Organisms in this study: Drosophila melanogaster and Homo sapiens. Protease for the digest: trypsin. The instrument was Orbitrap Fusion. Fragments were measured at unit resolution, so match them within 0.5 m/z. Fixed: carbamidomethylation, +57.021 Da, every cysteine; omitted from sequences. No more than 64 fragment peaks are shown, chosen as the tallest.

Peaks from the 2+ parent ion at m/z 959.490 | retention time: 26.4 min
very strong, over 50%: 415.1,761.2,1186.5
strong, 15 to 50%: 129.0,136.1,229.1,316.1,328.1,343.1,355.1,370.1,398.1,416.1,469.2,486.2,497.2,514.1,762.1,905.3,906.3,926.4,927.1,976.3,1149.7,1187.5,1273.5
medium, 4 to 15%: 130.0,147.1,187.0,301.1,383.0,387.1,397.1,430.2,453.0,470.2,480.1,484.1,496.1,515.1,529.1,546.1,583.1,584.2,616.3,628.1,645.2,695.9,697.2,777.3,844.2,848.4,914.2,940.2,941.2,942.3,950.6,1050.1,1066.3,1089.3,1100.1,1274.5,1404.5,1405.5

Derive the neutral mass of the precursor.
1916.965 Da, i.e. (m/z − 1.00728) × 2.

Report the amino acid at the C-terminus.
The residue is lysine (K).

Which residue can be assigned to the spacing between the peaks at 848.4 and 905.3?
With a residue mass of 57.0, glycine (G) matches the gap of 56.9.

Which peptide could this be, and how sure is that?
VSNNVMSPLAGSPFSSPVK (prob. 99%)

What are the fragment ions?
129.0 (y1-H2O); 147.1 (y1); 187.0 (b2); 301.1 (b3); 343.1 (y3); 387.1 (a4); 397.1 (b4-H2O); 398.1 (b4-NH3); 415.1 (b4); 416.1 (b4 isotope); 430.2 (y4); 453.0 (y9^2); 486.2 (a5); 496.1 (b5-H2O); 497.2 (b5-NH3); 514.1 (b5); 515.1 (b5 isotope); 628.1 (b6-NH3); 645.2 (b6); 761.2 (y7); 762.1 (y7 isotope); 848.4 (y8); 905.3 (y9); 906.3 (y9 isotope); 950.6 (precursor-H2O^2); 976.3 (y10); 1089.3 (y11); 1186.5 (y12); 1187.5 (y12 isotope); 1273.5 (y13); 1274.5 (y13 isotope); 1404.5 (y14)

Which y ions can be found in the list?
y1, y3, y4, y7, y8, y9, y10, y11, y12, y13 and y14.

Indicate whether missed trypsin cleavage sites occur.
Zero missed sites.

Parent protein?
Ankyrin repeat and LEM domain-containing protein 2 homolog (Ankle2, Q8MQX9, Drosophila melanogaster), residues 471 to 489.